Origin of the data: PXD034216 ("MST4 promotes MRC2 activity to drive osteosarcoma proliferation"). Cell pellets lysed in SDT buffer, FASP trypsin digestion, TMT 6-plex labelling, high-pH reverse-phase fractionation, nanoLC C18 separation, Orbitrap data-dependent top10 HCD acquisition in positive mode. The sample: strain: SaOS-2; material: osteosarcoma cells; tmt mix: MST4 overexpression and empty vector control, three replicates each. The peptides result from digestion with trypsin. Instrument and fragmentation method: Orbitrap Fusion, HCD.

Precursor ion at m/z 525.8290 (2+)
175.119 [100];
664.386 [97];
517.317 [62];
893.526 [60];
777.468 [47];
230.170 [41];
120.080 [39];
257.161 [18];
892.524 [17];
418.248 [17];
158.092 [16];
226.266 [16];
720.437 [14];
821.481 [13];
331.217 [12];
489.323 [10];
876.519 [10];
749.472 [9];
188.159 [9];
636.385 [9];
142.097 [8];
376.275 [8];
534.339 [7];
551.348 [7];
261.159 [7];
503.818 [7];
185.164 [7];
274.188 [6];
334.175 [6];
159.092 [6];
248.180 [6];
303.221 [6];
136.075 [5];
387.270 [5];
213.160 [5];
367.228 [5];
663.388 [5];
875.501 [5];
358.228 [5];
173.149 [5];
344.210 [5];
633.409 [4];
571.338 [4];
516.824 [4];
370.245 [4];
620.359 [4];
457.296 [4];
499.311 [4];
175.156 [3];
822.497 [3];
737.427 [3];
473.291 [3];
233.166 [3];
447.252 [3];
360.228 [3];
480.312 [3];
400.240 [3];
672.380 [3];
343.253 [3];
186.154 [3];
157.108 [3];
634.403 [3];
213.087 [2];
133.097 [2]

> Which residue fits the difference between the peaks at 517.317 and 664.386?
Here the gap is 147.069, a match for phenylalanine (F) with its residue mass of 147.068.

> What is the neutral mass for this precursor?
1049.643 Da = 2 × (m/z − 1.00728).

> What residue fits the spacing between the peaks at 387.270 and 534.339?
Taking the difference yields 147.069, in agreement with phenylalanine (F), residue mass 147.068.

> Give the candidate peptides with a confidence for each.
[TMT6plex]-TSVFLVR
ID confidence: 0.99
Not ruled out: n/a

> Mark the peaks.
imm F 120.080 | y1-H2O 157.108 | y1-NH3 158.092 | y1 175.119 | int(LV-CO) 185.164 | int(LV) 213.160 | whole tag 230.170 | int(FL-CO) 233.166 | y2-NH3 257.161 | int(FL) 261.159 | y2 274.188 | a1 303.221 | b1 331.217 | int(SVF) 334.175 | int(VFL) 360.228 | y3-NH3 370.245 | y3 387.270 | b2-H2O 400.240 | b2 418.248 | a3 489.323 | b3-H2O 499.311 | parent-H2O^2 516.824 | b3 517.317 | y4 534.339 | y5 633.409 | b4 664.386 | y6 720.437 | a5 749.472 | b5 777.468

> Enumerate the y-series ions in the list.
y1, y2, y3, y4, y5 and y6.